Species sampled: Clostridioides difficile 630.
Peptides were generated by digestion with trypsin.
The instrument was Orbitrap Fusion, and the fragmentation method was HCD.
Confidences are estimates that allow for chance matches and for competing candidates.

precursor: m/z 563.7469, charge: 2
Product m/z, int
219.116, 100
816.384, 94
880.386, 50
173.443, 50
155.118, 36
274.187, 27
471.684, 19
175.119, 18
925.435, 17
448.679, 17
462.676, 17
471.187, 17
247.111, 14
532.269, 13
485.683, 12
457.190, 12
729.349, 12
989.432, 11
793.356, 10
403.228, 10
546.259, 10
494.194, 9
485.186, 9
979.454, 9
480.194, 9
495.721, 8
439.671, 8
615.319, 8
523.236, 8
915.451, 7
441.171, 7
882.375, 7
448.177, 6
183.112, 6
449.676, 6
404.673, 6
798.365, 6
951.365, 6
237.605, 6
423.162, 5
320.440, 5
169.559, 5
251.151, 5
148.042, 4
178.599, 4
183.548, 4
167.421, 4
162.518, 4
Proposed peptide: M(+15.99)VSNM(+15.99)EEVR (prob. 0.99)
Mods: oxidation on M1 and oxidation on M5 | Formula: C43H75N13O18S2 | Monoisotopic mass: 1125.4794 Da | Matched intensity: 50% | Backbone bonds with an ion: 7 of 8 | Protein match: Glutamine--fructose-6-phosphate aminotransferase [isomerizing] (glmS, Q18CK9) | Neutral mass: 1125.479 Da
Fragment annotation: y_1 at 175.119, y_2 at 274.187, y_3 at 403.228, y_4 at 532.269, y_6 at 793.356, y_7 at 880.386, y_8 at 979.454, b_2 at 247.111, y_6-64 at 729.349, y_7-64 at 816.384, y_8-64 at 915.451, b_2-64 at 183.112, a_2 at 219.116